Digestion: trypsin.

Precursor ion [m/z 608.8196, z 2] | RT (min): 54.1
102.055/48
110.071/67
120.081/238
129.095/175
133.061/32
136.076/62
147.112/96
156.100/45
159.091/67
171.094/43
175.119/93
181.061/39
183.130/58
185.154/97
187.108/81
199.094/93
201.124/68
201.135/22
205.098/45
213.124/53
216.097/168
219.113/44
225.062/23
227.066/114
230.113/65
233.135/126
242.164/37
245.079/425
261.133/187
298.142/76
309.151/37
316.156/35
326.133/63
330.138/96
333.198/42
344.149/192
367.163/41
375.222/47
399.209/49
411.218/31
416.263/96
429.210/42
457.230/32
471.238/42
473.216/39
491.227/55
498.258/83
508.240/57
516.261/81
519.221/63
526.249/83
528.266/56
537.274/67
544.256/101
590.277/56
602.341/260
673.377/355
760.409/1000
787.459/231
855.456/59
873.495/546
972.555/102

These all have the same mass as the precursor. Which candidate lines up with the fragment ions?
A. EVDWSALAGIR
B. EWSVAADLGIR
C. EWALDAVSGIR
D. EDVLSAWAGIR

(D)

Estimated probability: 99%
Fragment assignments:
y7 760.409
y8 873.495
b2 245.079
y6 673.377
y5 602.341
b3 344.149
b2-H2O 227.066
y9 972.555
b5 544.256
y4 416.263
y1 175.119
b5-H2O 526.249
internal LS 201.124
imm W 159.091
b3-H2O 326.133
a1 102.055
b4 457.230